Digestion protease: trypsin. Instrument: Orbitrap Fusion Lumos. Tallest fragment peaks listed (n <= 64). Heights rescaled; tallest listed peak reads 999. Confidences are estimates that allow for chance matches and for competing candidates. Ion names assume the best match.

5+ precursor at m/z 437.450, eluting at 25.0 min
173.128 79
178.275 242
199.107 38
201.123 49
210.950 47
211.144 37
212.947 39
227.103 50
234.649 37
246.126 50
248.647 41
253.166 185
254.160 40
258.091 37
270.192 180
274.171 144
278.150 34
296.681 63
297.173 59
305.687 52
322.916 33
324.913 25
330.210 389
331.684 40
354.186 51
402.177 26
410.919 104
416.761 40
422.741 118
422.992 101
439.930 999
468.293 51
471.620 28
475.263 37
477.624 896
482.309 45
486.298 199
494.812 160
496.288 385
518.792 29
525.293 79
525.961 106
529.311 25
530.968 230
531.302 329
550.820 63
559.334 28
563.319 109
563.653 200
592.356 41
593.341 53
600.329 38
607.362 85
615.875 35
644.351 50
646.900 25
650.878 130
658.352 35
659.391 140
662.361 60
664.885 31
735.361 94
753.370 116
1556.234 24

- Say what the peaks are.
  [(482.309, "y4"), (494.812, "y8++"), (330.210, "y8+++"), (559.334, "y9++"), (615.875, "y10++"), (410.919, "y10+++"), (659.391, "y11++"), (439.930, "y11+++"), (477.624, "y12+++"), (530.968, "y13+++"), (563.319, "y14+++"), (270.192, "b2"), (496.288, "b4"), (248.647, "b4++"), (593.341, "b5"), (297.173, "b5++"), (753.370, "b6"), (600.329, "b15+++"), (254.160, "y2-H2O"), (486.298, "y8-NH3++"), (550.820, "y9-NH3++"), (607.362, "y10-NH3++"), (650.878, "y11-NH3++"), (253.166, "b2-NH3"), (735.361, "b6-H2O"), (468.293, "a4"), (173.128, "internal IS-CO"), (199.107, "internal PE-CO"), (201.123, "internal IS"), (211.144, "internal PL"), (227.103, "internal PE"), (258.091, "internal PC[Carbamidomethyl]"), (531.302, "y13+++ M+1"), (563.653, "y14+++ M+1")]

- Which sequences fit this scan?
  LRPEPC[Carbamidomethyl]ISLEPRPRPLPR 99%

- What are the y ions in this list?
  y4, y8, y9, y10, y11, y12, y13 and y14.

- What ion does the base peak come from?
  The ion observed at m/z 439.930 is y11+++. It represents the last 11 residues (SLEPRPRPLPR), charge 3+.

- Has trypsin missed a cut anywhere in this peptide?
  No missed cleavages.

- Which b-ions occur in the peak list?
  b2, b4, b5, b6 and b15.